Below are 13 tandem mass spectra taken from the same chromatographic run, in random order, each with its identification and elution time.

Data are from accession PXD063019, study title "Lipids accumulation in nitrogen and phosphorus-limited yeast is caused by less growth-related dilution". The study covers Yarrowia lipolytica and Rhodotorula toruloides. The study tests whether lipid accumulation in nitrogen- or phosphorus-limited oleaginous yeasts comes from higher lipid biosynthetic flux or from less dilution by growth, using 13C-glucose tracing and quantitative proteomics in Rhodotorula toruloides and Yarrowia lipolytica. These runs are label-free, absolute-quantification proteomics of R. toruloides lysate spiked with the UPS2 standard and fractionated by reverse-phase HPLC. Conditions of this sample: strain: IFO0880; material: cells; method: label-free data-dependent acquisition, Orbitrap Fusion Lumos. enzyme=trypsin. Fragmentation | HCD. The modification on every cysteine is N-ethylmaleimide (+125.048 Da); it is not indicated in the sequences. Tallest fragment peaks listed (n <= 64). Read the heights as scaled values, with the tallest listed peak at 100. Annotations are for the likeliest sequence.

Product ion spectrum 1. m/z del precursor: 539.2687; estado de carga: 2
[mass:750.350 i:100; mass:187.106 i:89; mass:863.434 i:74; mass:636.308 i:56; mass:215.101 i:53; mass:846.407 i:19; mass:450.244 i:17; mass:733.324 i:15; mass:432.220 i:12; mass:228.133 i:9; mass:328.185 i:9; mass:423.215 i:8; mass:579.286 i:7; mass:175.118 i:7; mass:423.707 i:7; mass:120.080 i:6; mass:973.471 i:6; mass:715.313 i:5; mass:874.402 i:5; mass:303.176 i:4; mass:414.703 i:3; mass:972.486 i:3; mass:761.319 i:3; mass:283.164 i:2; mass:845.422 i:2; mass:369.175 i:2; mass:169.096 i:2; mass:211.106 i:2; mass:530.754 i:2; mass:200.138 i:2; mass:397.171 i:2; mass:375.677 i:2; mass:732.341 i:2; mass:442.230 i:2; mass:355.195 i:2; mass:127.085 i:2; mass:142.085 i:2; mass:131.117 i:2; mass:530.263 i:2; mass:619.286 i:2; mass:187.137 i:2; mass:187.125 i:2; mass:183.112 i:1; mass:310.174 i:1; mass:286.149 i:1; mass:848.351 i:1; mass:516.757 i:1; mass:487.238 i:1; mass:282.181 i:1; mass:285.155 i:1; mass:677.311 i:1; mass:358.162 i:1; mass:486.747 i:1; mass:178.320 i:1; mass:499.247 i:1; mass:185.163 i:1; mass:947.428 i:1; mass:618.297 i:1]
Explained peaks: 750.350: y_6 | 187.106: a_2 | 863.434: y_7 | 636.308: y_5 | 215.101: b_2 | 846.407: y_7-NH3 | 450.244: y_3 | 733.324: y_6-NH3 | 432.220: y_7²⁺ | 228.133: int LN | 328.185: b_3 | 423.215: y_7-H2O²⁺ | 579.286: y_4 | 175.118: y_1 | 423.707: y_7-NH3²⁺ | 120.080: imm F | 303.176: y_2 | 845.422: y_7-H2O | 530.754: prec-NH3²⁺ | 200.138: int LN-CO | 375.677: y_6²⁺ | 732.341: y_6-H2O | 442.230: b_4 | 530.263: prec-H2O²⁺ | 619.286: y_5-NH3 | 310.174: b_3-H2O | 286.149: y_2-NH3 | 285.155: int LNG | 499.247: b_5 | 618.297: y_5-H2O
Peptide: DVLNGEFQR
Assignment confidence: 0.99
Lower-ranked matches: -
Eluted at 45.0 min

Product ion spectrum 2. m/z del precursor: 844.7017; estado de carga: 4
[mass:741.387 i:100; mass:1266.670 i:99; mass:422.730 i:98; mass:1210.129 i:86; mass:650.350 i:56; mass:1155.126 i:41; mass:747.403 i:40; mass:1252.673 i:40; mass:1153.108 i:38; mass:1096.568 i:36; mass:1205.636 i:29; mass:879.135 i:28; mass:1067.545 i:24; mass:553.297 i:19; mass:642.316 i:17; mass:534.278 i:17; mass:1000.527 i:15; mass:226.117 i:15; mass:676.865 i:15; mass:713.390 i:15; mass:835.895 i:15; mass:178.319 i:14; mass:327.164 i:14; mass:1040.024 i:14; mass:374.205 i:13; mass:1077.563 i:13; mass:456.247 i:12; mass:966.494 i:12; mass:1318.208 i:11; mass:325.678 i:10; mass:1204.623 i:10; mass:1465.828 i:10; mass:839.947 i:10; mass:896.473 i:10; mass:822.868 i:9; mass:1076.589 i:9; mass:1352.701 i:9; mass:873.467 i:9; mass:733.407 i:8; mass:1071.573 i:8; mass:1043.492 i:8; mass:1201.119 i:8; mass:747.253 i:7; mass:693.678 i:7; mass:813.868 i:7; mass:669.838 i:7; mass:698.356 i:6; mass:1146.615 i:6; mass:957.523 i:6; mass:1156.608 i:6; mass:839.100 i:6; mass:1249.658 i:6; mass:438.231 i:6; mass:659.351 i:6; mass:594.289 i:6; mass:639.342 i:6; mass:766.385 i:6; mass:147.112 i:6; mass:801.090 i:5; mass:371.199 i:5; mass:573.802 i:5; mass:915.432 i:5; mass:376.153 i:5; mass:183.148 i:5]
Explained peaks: 741.387: b_7 | 1266.670: b_23²⁺ | 422.730: y_8²⁺ | 1210.129: b_22²⁺ | 650.350: y_6 | 1155.126: y_21²⁺ | 747.403: y_7 | 1153.108: b_21²⁺ | 1096.568: b_20²⁺ | 1205.636: y_22²⁺ | 879.135: y_24³⁺ | 1067.545: b_10 | 553.297: y_5 | 642.316: b_6 | 534.278: b_10²⁺ | 1000.527: y_18²⁺ | 226.117: int PQ | 713.390: a_7 | 327.164: int PQT | 1040.024: b_19²⁺ | 374.205: y_7²⁺ | 456.247: y_4 | 966.494: b_9 | 1318.208: y_24²⁺ | 325.678: y_6²⁺ | 839.947: b_16²⁺ | 1071.573: y_10 | 1201.119: b_22-H2O²⁺ | 693.678: b_19³⁺ | 1146.615: y_21-NH3²⁺ | 438.231: y_4-H2O | 639.342: b_12²⁺ | 147.112: y_1 | 371.199: b_7²⁺ | 573.802: b_11-H2O²⁺
Peptide: TRDTPAVPQTPLVSQSDRELLNLPPPPPPDK
Assignment confidence: 0.99
Lower-ranked matches: -
Eluted at 70.0 min

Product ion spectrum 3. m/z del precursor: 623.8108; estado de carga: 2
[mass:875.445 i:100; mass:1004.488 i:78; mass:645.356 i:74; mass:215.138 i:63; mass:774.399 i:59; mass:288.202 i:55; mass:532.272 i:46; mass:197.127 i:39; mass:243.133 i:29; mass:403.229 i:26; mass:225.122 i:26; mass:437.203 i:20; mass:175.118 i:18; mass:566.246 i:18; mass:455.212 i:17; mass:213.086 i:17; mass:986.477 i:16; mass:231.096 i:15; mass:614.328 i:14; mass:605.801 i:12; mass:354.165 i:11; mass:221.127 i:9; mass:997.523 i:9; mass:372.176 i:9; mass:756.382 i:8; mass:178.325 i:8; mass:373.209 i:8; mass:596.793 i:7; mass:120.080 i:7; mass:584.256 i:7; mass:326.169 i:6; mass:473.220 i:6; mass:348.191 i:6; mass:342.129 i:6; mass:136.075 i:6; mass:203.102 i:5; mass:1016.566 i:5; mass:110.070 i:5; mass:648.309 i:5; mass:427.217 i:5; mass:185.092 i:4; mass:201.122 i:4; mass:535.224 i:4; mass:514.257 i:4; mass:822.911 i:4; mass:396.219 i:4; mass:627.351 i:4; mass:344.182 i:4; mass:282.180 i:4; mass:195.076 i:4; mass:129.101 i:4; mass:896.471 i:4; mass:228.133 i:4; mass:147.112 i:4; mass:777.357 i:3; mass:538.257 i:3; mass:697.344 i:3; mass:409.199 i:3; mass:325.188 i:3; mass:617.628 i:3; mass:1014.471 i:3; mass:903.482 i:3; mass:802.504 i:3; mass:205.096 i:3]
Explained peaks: 875.445: y_7 | 1004.488: y_8 | 645.356: y_5 | 215.138: a_2 | 774.399: y_6 | 288.202: y_2 | 532.272: y_4 | 243.133: b_2 | 403.229: y_3 | 225.122: b_2-H2O | 175.118: y_1 | 455.212: b_4-H2O | 213.086: int ET-H2O | 986.477: y_8-H2O | 231.096: int ET | 354.165: b_3-H2O | 372.176: b_3 | 756.382: y_6-H2O | 584.256: b_5-H2O | 473.220: b_4 | 203.102: int ET-CO | 514.257: y_4-H2O | 627.351: y_5-H2O | 344.182: a_3 | 697.344: b_6-H2O
Peptide: ELETELEDLR
Assignment confidence: 0.99
Lower-ranked matches: -
Eluted at 58.5 min

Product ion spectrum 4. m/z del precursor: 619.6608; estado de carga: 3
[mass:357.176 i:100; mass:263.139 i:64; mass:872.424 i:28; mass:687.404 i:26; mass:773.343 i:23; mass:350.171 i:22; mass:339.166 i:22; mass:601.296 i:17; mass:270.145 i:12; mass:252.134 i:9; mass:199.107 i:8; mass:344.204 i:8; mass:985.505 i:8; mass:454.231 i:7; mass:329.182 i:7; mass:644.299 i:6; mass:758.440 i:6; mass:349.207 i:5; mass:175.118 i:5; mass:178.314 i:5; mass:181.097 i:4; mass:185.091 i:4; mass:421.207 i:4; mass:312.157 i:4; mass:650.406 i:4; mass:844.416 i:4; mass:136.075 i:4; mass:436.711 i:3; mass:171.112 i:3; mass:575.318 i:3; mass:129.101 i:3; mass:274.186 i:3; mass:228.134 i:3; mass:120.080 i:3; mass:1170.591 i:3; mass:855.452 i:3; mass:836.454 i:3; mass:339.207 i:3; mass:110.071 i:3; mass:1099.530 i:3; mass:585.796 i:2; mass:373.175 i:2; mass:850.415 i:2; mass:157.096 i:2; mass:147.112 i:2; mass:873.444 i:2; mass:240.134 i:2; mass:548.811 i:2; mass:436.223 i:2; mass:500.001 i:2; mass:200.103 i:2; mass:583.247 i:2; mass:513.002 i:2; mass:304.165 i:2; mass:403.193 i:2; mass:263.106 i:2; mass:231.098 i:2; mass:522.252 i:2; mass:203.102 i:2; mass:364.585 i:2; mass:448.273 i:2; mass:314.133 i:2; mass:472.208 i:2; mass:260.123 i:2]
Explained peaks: 872.424: b_7 | 687.404: y_7 | 773.343: b_6 | 344.204: y_7²⁺ | 985.505: b_8 | 644.299: b_5 | 758.440: y_8 | 349.207: y_3 | 844.416: a_7 | 436.711: b_7²⁺ | 129.101: y_1-H2O | 1170.591: b_10 | 855.452: y_9-NH3 | 1099.530: b_9 | 585.796: b_10²⁺ | 147.112: y_1 | 240.134: int APA | 448.273: y_4
Peptide: RQETEEVINAPAAVTTK
Assignment confidence: 0.99
Lower-ranked matches: -
Eluted at 40.5 min

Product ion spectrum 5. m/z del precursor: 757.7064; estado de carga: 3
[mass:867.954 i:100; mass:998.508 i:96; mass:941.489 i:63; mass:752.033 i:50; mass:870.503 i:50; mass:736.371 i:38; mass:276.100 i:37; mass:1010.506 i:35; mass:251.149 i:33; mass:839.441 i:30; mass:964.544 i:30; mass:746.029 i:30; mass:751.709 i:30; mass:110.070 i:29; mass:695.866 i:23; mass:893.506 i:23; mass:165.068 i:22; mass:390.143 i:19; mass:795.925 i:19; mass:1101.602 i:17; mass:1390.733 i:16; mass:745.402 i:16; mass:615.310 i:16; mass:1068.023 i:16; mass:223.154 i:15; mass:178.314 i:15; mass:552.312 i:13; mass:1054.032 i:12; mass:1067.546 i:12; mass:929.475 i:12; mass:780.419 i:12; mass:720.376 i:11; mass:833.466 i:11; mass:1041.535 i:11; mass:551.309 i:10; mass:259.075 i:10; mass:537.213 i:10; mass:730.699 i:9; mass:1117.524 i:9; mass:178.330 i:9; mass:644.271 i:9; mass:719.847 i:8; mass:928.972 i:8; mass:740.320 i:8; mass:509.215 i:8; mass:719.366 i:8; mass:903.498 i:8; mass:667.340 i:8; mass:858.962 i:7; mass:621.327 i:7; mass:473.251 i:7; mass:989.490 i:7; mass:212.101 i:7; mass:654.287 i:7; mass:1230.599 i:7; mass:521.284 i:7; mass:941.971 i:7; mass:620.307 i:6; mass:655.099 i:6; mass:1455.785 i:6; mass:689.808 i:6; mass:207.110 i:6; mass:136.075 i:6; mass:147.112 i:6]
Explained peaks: 867.954: y_16²⁺ | 998.508: y_18²⁺ | 941.489: y_17²⁺ | 752.033: prec-NH3³⁺ | 736.371: prec-CH4SO³⁺ | 276.100: b_2 | 839.441: y_15²⁺ | 964.544: y_8 | 751.709: prec-H2O³⁺ | 110.070: imm H | 695.866: y_12²⁺ | 893.506: y_7 | 390.143: b_3 | 795.925: y_14²⁺ | 1101.602: y_9 | 1390.733: y_12 | 745.402: y_13²⁺ | 552.312: y_4 | 1054.032: y_19-NH3²⁺ | 780.419: y_6 | 551.309: y_9²⁺ | 259.075: b_2-NH3 | 537.213: b_4 | 509.215: a_4 | 667.340: y_5 | 212.101: b_2-CH4SO | 654.287: b_12²⁺ | 689.808: b_13²⁺ | 136.075: imm Y
Peptide: M(+15.99)QNFGSTVSTTHALLDLYTR
Assignment confidence: 0.99
Lower-ranked matches: -
Eluted at 72.0 min

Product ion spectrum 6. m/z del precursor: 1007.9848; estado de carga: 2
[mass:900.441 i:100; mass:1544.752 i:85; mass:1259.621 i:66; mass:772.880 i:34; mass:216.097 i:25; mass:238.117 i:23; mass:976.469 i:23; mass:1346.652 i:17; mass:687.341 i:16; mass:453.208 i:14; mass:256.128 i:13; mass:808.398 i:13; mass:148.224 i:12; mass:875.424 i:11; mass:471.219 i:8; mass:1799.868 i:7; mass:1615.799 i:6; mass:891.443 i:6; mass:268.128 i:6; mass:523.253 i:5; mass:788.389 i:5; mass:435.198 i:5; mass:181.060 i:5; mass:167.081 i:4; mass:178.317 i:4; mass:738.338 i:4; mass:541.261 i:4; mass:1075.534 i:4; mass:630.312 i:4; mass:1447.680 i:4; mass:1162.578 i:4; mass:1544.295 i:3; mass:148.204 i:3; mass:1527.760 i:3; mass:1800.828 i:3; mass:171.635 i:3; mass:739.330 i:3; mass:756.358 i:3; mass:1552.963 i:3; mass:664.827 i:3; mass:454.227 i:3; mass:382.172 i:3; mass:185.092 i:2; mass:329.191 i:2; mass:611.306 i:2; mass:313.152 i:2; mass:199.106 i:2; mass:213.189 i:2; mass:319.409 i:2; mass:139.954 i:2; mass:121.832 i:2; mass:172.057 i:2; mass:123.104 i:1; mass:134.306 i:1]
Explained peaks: 900.441: y_19²⁺ | 1544.752: y_16 | 1259.621: y_13 | 772.880: y_16²⁺ | 216.097: b_2 | 238.117: int PSA-H2O | 976.469: y_10 | 1346.652: y_14 | 687.341: y_7 | 453.208: b_5-H2O | 256.128: int PSA | 808.398: y_17²⁺ | 875.424: y_9 | 471.219: b_5 | 1799.868: y_19 | 1615.799: y_17 | 891.443: y_19-H2O²⁺ | 788.389: y_8 | 167.081: int PS-H2O | 738.338: b_8-H2O | 541.261: int PSAPTS | 1075.534: y_11 | 630.312: y_13²⁺ | 1162.578: y_12 | 739.330: b_8-NH3 | 756.358: b_8 | 664.827: y_14-H2O²⁺ | 454.227: int PSAPT | 382.172: b_4-H2O | 185.092: int PS | 329.191: y_3 | 313.152: b_3 | 199.106: int PT
Peptide: SQPSAPTSPSVTSTPSSSGPR
Assignment confidence: 0.99
Lower-ranked matches: -
Eluted at 32.9 min

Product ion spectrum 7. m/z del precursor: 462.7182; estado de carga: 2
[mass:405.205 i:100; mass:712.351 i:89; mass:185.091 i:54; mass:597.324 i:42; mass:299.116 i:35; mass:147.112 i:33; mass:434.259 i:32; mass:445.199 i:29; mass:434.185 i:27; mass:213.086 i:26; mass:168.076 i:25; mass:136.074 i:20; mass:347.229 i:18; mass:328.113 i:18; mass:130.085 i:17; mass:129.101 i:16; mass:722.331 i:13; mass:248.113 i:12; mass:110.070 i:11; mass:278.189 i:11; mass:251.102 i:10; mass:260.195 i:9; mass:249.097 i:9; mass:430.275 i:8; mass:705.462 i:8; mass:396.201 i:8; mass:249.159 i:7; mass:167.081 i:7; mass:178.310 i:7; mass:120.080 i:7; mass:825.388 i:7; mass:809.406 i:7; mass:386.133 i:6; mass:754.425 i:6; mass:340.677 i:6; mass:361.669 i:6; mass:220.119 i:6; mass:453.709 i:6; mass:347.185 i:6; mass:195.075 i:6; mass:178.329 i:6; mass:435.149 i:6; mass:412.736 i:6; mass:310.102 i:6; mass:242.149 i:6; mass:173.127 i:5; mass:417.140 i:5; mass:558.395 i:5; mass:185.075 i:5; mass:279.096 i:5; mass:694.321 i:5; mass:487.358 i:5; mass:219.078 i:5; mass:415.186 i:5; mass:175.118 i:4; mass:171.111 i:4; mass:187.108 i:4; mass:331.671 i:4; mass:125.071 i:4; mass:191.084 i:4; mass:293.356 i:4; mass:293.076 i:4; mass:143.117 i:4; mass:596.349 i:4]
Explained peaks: 405.205: y_7²⁺ | 712.351: y_6 | 185.091: a_2 | 597.324: y_5 | 147.112: y_1 | 434.259: y_4 | 213.086: b_2 | 136.074: imm Y | 347.229: y_3 | 328.113: b_3 | 130.085: y_1-NH3 | 129.101: y_1-H2O | 251.102: int YS | 260.195: y_2 | 396.201: y_7-H2O²⁺ | 809.406: y_7 | 453.709: prec-H2O²⁺ | 195.075: b_2-H2O | 310.102: b_3-H2O | 279.096: int DY
Peptide: DPDYSSIK
Assignment confidence: 0.99
Lower-ranked matches: -
Eluted at 27.5 min

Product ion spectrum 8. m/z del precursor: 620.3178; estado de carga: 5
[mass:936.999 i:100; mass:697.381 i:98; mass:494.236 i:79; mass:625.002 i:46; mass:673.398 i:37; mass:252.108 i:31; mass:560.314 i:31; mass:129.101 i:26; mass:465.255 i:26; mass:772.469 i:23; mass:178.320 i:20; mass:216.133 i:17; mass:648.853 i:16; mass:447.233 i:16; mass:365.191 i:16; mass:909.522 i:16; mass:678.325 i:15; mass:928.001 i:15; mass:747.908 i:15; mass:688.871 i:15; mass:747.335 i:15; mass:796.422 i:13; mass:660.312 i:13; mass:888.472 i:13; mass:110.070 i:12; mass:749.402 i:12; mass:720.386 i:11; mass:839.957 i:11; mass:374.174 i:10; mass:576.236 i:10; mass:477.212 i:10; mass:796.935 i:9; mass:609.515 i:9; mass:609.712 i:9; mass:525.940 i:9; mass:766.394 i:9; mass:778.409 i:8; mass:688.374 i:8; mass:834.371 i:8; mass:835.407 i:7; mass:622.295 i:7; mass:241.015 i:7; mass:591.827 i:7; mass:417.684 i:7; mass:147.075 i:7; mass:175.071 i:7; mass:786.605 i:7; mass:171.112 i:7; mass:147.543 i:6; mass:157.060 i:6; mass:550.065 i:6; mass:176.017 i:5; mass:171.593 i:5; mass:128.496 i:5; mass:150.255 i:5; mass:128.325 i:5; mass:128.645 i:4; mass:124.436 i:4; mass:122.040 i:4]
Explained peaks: 936.999: y_18²⁺ | 697.381: y_13²⁺ | 494.236: b_4 | 625.002: y_18³⁺ | 673.398: y_6 | 252.108: b_2 | 560.314: y_5 | 465.255: y_13³⁺ | 772.469: y_7 | 216.133: int SK | 648.853: y_12²⁺ | 447.233: y_4 | 365.191: b_3 | 909.522: y_8 | 678.325: b_6 | 928.001: y_18-H2O²⁺ | 747.908: y_14²⁺ | 688.871: y_13-NH3²⁺ | 747.335: b_7-H2O | 796.422: y_15²⁺ | 660.312: b_6-H2O | 888.472: y_17²⁺ | 110.070: imm H | 749.402: y_22³⁺ | 720.386: y_21³⁺ | 839.957: y_16²⁺ | 374.174: b_7-H2O²⁺ | 477.212: b_4-NH3 | 778.409: y_23³⁺ | 688.374: y_13-H2O²⁺ | 834.371: b_8-H2O | 622.295: int PNTATH | 591.827: y_11²⁺ | 417.684: b_8-H2O²⁺ | 147.075: int SS-CO | 175.071: int SS | 171.112: int LG | 157.060: int SS-H2O
Peptide: NHLEPSSSSASKPPSPTPNTATHVILGTNR
Assignment confidence: 0.99
Lower-ranked matches: -
Eluted at 42.1 min

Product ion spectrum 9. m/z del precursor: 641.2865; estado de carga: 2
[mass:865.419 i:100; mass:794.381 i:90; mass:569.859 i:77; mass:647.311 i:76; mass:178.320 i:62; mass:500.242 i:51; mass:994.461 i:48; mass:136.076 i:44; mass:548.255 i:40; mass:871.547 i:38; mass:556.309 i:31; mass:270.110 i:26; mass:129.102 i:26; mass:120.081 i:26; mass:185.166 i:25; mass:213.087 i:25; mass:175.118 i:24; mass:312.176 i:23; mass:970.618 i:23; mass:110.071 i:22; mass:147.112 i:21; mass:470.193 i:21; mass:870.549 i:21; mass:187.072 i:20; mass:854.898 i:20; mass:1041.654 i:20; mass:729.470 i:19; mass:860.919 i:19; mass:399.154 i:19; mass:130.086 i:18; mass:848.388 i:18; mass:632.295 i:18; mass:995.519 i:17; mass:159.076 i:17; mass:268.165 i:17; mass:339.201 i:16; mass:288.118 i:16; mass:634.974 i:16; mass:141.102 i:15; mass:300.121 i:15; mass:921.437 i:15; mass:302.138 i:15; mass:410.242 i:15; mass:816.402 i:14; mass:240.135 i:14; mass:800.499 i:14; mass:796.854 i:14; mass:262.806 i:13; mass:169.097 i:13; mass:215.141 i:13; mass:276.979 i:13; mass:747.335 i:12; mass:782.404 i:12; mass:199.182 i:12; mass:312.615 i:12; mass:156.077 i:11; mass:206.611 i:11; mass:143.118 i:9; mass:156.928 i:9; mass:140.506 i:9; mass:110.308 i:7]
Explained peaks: 865.419: y_7 | 794.381: y_6 | 647.311: y_5 | 500.242: y_4 | 994.461: y_8 | 548.255: y_9²⁺ | 270.110: b_3-H2O | 120.081: imm F | 175.118: y_1 | 312.176: y_2 | 110.071: imm H | 470.193: b_5-H2O | 187.072: b_2 | 399.154: b_4-H2O | 848.388: y_7-NH3 | 159.076: a_2 | 288.118: b_3
Peptide: DATEAFFGMHR
Assignment confidence: 0.99
Lower-ranked matches: -
Eluted at 55.5 min

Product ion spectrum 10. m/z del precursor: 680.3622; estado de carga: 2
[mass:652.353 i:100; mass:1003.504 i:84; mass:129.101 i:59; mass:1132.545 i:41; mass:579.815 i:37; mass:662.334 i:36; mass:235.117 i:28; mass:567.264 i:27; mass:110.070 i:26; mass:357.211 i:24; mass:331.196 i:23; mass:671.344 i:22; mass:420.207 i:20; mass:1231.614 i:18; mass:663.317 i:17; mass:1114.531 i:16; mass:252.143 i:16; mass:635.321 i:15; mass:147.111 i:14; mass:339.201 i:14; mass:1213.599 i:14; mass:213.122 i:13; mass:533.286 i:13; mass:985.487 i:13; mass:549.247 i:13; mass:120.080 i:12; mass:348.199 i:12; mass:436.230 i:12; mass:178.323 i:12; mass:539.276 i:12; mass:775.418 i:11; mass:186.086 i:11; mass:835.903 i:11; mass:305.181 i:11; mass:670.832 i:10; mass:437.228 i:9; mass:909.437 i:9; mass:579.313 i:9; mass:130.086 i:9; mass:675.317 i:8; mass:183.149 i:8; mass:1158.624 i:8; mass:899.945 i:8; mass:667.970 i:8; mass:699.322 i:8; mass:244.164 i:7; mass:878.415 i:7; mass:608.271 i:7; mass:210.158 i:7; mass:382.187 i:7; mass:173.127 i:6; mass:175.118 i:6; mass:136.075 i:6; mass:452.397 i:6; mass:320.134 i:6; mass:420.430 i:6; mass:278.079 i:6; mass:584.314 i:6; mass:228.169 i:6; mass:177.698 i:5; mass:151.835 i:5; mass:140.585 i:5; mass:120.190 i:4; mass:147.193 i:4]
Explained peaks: 1003.504: y_9 | 129.101: y_1-H2O | 1132.545: y_10 | 662.334: y_6 | 357.211: b_3 | 420.207: y_4 | 1231.614: y_11 | 1114.531: y_10-H2O | 147.111: y_1 | 339.201: b_3-H2O | 1213.599: b_11 | 985.487: y_9-H2O | 549.247: y_5 | 775.418: y_7 | 305.181: y_3 | 130.086: y_1-NH3 | 210.158: b_2-H2O | 228.169: b_2
Peptide: KVEPMILEDGTK
Assignment confidence: 0.99
Lower-ranked matches: -
Eluted at 41.7 min

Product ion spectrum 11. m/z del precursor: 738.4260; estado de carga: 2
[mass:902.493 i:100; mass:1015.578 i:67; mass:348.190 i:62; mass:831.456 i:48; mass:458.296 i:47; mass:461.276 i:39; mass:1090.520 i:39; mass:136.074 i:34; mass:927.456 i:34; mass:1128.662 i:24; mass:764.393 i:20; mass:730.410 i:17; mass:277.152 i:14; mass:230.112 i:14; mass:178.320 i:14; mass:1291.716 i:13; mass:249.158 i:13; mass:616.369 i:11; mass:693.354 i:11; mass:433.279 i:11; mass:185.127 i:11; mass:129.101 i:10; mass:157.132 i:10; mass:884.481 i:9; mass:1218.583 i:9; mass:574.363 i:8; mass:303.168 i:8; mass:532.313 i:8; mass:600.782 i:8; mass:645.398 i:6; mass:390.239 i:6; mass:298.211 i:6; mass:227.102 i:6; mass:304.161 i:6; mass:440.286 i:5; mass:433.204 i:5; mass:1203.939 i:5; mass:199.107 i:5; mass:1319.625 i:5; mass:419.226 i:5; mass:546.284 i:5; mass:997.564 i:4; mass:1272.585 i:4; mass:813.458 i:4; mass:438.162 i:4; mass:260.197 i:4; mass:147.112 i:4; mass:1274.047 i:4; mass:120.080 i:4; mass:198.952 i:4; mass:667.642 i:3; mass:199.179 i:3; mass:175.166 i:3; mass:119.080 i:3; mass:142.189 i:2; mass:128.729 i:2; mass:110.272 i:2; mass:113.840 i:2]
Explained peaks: 902.493: y_9 | 1015.578: y_10 | 348.190: b_3 | 831.456: y_8 | 458.296: y_4 | 461.276: b_4 | 136.074: imm Y | 1128.662: y_11 | 730.410: y_7 | 277.152: int LY | 1291.716: y_12 | 249.158: int LY-CO | 616.369: y_6 | 433.279: a_4 | 185.127: b_2 | 129.101: y_1-H2O | 157.132: a_2 | 884.481: y_9-H2O | 574.363: b_5 | 645.398: b_6 | 390.239: int LYL | 298.211: int LIA | 440.286: y_4-H2O | 199.107: int TP | 997.564: y_10-H2O | 260.197: y_2 | 147.112: y_1
Peptide: ALYLIATNGTPTLK
Assignment confidence: 0.99
Lower-ranked matches: -
Further peaks fit a co-eluting peptide: GVTQYYAFLEER/2 at m/z 738.36, with 304.161: y_2 | 433.204: y_3 | 546.284: y_4 | 693.354: y_5 | 764.393: y_6 | 927.456: y_7 | 1090.520: y_8 | 1218.583: y_9 | 1319.625: y_10
Eluted at 68.3 min

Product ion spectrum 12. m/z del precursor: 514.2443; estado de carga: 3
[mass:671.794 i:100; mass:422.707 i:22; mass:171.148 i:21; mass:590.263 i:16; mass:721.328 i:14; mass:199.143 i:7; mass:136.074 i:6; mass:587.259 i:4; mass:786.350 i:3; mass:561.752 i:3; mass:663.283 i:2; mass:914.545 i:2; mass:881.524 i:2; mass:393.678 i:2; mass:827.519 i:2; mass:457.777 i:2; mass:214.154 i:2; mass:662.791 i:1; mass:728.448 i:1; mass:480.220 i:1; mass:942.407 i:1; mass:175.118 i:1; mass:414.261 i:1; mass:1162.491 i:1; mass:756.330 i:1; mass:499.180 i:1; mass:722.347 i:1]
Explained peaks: 671.794: y_10²⁺ | 422.707: y_6²⁺ | 171.148: a_2 | 590.263: y_9²⁺ | 721.328: y_11²⁺ | 199.143: b_2 | 136.074: imm Y | 587.259: y_4 | 561.752: y_8²⁺ | 663.283: y_10-NH3²⁺ | 662.791: y_10-H2O²⁺ | 480.220: y_7²⁺ | 942.407: y_7-NH3 | 175.118: y_1 | 1162.491: y_9-NH3 | 499.180: int YGYD
Peptide: VVYGYDTRPSCR
Assignment confidence: 0.99
Lower-ranked matches: -
Eluted at 37.1 min

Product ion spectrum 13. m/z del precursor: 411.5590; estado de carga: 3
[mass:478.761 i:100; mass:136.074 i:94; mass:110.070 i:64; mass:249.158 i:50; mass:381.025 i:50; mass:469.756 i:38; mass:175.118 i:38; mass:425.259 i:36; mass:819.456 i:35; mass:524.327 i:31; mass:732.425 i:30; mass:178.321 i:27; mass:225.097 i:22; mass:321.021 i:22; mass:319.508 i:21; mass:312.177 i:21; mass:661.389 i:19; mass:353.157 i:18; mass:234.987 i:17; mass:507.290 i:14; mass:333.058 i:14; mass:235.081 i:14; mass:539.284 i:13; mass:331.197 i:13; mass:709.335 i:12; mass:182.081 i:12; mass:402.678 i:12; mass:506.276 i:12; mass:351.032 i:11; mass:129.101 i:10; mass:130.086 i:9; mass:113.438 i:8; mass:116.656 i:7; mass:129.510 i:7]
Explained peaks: 478.761: y_8²⁺ | 136.074: imm Y | 110.070: imm H | 249.158: a_2 | 469.756: y_8-H2O²⁺ | 175.118: y_1 | 425.259: y_3 | 819.456: y_7 | 524.327: y_4 | 732.425: y_6 | 225.097: int HS | 319.508: y_8³⁺ | 312.177: y_2 | 661.389: y_5 | 331.197: y_5²⁺ | 709.335: b_6
Peptide: YIHSAHVLHR
Assignment confidence: 0.99
Lower-ranked matches: -
Eluted at 16.6 min